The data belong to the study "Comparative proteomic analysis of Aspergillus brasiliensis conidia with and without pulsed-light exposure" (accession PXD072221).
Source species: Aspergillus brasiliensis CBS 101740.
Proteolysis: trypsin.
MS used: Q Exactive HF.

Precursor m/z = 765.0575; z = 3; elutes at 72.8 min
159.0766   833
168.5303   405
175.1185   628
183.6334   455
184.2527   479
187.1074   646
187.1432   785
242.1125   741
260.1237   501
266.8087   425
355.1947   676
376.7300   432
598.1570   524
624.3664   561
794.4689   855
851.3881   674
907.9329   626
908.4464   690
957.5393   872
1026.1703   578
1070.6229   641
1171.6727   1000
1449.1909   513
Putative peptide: SATLVASDDDFTLYAVTTFKK (fairly confident, 90%)
Modifications: none
Chemical formula: C104H161N23O35
Theoretical neutral mass: 2292.1525 Da
Precursor mass error: -0.8 ppm
Bond coverage: 7 of 20
Precursor neutral mass: 2292.151 Da
Fragment matches:
- 159.08: b2+
- 242.11: b3-H2O+
- 260.12: b3+
- 355.19: b4-H2O+
- 624.37: y5+
- 794.47: y7+
- 957.54: y8+
- 1070.62: y9+
- 1171.67: y10+